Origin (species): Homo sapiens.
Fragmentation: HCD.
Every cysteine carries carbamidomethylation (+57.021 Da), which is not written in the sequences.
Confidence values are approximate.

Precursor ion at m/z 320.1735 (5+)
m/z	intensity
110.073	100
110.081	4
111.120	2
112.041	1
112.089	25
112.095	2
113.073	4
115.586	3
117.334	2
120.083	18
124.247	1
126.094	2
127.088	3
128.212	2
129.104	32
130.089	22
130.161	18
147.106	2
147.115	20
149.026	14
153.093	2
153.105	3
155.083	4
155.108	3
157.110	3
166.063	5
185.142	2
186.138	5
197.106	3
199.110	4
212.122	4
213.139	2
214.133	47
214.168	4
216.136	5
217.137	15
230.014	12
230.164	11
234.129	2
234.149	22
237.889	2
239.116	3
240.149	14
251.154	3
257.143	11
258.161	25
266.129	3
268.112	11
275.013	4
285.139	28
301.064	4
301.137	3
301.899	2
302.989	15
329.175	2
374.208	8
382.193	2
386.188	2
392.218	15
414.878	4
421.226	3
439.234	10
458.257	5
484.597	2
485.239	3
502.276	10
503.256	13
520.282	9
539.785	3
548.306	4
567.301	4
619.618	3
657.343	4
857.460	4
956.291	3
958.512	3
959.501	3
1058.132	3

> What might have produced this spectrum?
RTPFHTSLHQGTSK 99%

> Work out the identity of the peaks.
H immonium (110.073), y1-H2O (129.104), int(FH) (285.139), b2 (258.161), R-NH3 immonium (112.089), y1-NH3 (130.089), y2 (234.149), y1 (147.115), F immonium (120.083), y4 (392.218), b2-H2O (240.149), y5-NH3 (503.256), int(FH-CO) (257.143), a2 (230.164), int(HTSL) (439.234), y5 (520.282), y4-H2O (374.208), y2-H2O (216.136), y6 (657.343), int(TP) (199.110), y8 (857.460), y9 (958.512), int(HQ) (266.129), int(HT) (239.116), int(LH) (251.154), y6^2+ (329.175), int(FHT) (386.188), int(PFH) (382.193)

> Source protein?
Dematin (DMTN, Q08495), residues 273 to 286.